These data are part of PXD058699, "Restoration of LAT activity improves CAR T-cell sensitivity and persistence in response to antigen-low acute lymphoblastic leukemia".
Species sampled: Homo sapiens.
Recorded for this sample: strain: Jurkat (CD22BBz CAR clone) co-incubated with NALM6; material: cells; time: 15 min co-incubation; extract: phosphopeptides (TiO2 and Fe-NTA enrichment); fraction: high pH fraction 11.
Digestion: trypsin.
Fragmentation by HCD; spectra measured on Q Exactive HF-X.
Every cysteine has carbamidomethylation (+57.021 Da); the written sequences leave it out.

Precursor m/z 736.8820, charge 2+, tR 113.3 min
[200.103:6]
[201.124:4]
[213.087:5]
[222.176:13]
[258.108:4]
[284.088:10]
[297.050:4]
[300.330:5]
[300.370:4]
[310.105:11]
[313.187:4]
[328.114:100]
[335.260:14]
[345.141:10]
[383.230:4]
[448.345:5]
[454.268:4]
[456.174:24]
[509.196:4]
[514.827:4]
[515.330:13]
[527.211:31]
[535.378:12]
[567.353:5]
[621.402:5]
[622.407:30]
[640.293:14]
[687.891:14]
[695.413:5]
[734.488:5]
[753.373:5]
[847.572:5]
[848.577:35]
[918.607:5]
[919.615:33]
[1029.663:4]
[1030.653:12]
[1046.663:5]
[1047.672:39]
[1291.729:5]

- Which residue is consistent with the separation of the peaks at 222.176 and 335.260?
  A residue mass of 113.084, that of leucine or isoleucine (L/I), matches the observed gap of 113.084.

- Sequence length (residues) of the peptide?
  The peptide has 13 residues.

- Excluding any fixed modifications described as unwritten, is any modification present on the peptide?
  Yes, the peptide has phosphorylation on T1 and a SILAC label on K13.

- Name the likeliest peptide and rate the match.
  T(ph)DEQALLSSILAK(+4)
Chance of being right: 99%

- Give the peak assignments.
  328.114  b3-H3PO4
1047.672  y10
848.577  y8
919.615  y9
527.211  b5-H3PO4
622.407  y6
456.174  b4-H3PO4
687.891  precursor-H3PO4(2+)
640.293  b6-H3PO4
335.260  y3
222.176  y2
515.330  y10-H2O(2+)
535.378  y5
1030.653  y10-NH3
200.103  internal-QA
753.373  b7-H3PO4
448.345  y4
201.124  internal-LS
258.108  internal-EQ
297.050  b2
313.187  internal-QAL
1029.663  y10-H2O

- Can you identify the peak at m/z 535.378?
  m/z 535.378 corresponds to y5, i.e. the last 5 residues (SILAK), charge 1+.

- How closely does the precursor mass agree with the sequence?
  The theoretical m/z is 736.8809, which gives an error of +1.5 ppm.

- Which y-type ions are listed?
  y2, y3, y4, y5, y6, y8, y9 and y10.